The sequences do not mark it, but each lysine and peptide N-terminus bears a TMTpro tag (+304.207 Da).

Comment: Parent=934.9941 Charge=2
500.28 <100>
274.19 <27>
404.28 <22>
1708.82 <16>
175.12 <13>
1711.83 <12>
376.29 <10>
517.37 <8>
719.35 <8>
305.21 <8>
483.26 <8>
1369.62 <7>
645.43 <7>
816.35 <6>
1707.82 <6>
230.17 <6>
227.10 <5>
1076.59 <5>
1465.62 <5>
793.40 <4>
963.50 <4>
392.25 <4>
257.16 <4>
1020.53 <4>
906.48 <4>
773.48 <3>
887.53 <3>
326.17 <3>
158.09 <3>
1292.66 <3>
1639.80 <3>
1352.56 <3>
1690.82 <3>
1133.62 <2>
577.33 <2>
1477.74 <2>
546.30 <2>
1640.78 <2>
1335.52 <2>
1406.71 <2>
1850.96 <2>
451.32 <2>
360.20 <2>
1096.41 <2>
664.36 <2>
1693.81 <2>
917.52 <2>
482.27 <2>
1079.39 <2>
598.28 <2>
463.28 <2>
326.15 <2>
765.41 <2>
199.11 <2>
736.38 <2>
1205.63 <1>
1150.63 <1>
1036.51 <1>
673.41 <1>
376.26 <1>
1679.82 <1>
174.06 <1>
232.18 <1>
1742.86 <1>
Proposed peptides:
- SANSELGGIW[+3.9949]SVGQR | 90%
Modifications: oxidation to kynurenine on W10 | Chemical formula: C73[13C]7H130N22[15N]2O27 | Explained intensity: 21% | Bond coverage: 12 of 14 | From protein: COP9 signalosome complex subunit 8 (Cops8, Q8VBV7) | Residues: 66-80
Annotated peaks:
m/z 175.12: y1 +R
m/z 360.20: y3 +GQ
m/z 546.30: y5 +SV
m/z 736.38: y6 +W[+3.9949]
m/z 1076.59: y10
m/z 1205.63: y11 +E
m/z 1292.66: y12 +S
m/z 1406.71: y13 +N
m/z 1477.74: y14 +A
m/z 392.25: b1 +S
m/z 463.28: b2 +A
m/z 577.33: b3 +N
m/z 664.36: b4 +S
m/z 793.40: b5 +E
m/z 906.48: b6 +L
m/z 963.50: b7 +G
m/z 1020.53: b8 +G
m/z 1133.62: b9 +I
m/z 158.09: y1-NH3
m/z 719.35: y6-NH3
m/z 765.41: a5
m/z 305.21: whole tag

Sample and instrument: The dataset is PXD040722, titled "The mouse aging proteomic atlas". Biological source: Mus musculus. Conditions of this sample: strain: C57BL/6J; genotype: wild type; mixed in run: ages 6, 15, 24 and 30 months. Digestion protease: trypsin. MS instrument: Orbitrap Fusion Lumos.